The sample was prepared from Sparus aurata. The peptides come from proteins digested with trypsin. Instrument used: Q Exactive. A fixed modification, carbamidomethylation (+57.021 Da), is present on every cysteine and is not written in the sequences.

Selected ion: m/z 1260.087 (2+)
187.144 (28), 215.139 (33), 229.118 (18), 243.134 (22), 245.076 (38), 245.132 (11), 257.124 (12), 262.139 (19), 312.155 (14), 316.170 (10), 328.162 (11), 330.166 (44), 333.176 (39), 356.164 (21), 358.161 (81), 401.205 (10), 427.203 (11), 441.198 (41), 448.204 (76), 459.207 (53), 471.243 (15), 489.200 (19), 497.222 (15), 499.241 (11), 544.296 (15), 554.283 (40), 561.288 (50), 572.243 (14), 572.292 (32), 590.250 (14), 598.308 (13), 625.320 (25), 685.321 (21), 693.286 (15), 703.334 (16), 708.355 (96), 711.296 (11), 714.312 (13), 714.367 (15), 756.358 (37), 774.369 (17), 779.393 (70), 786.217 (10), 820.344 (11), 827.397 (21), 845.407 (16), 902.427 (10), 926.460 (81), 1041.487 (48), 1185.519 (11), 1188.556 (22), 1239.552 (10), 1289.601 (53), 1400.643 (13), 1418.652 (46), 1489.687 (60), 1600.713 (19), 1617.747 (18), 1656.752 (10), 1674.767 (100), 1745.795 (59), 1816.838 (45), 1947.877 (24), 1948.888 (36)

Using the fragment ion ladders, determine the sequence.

The precursor at m/z 1260.087 with charge 2+ has a neutral mass of 2518.159 Da.

y ladder, starting at 19.018 for water plus a proton, read from the C-terminus:
y2 262.139: +243.121 = tentatively D + K, or R + S, order unknown
y3 333.176: +71.037 = A
y4 448.204: +115.028 = D
y5 561.288: +113.084 = L/I
y6 708.355: +147.067 = F
y7 779.393: +71.038 = A
y8 926.460: +147.067 = F
y9 1041.487: +115.027 = D
y10 1188.556: +147.069 = F
y11 1289.601: +101.045 = T
y12 1418.652: +129.051 = E
y13 1489.687: +71.035 = A
y14 1617.747: +128.060 = Q
y15 1674.767: +57.020 = G
y16 1745.795: +71.028 = A
y17 1816.838: +71.043 = A
y18 1947.877: +131.039 = M
Subtract the last y ion from the whole peptide (MH+): 571.29 = an unassigned stretch

From the N-terminus, the b series, with one proton (1.007) as its origin:
b2 215.139: +214.132 = tentatively L/I + T, order unknown
b3 330.166: +115.027 = D
b4 459.207: +129.041 = E
b5 572.292: +113.085 = L/I
b6 703.334: +131.042 = M
b7 774.369: +71.035 = A
b8 845.407: +71.038 = A
b9 902.427: +57.020 = G

The steps fix <gap 214.132>DELMAAGQAETFDFAFLDA<gap 243.121>, where a mass stands for residues that they leave open. Each L may be isoleucine.

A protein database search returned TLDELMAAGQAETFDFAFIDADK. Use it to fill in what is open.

Gap 214.132 -> TL (214.132)
Gap 243.121 -> DK (243.122)
Total: 2518.157 Da calculated, 2518.159 Da from the precursor.

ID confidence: high
Labelled peaks: 262.139 is y2, 333.176 is y3, 448.204 is y4, 561.288 is y5, 708.355 is y6, 779.393 is y7, 926.460 is y8, 1041.487 is y9, 1188.556 is y10, 1289.601 is y11, 1418.652 is y12, 1489.687 is y13, 1617.747 is y14, 1674.767 is y15, 1745.795 is y16, 1816.838 is y17, 1947.877 is y18, 215.139 is b2, 330.166 is b3, 459.207 is b4, 572.292 is b5, 703.334 is b6, 774.369 is b7, 845.407 is b8, 902.427 is b9, 1400.643 is y12-H2O, 1600.713 is y14-NH3, 1656.752 is y15-H2O, 312.155 is b3-H2O, 441.198 is b4-H2O, 554.283 is b5-H2O, 685.321 is b6-H2O, 756.358 is b7-H2O, 827.397 is b8-H2O, 187.144 is a2, 544.296 is a5, 229.118 is internal LD, 243.134 is internal EL, 245.076 is internal DE, 245.132 is internal LM, 257.124 is internal AGQ, 316.170 is internal LMA, 328.162 is internal AAGQ, 358.161 is internal LDE, 471.243 is internal LDEL, 489.200 is internal DELM, 1948.888 is y18 iso1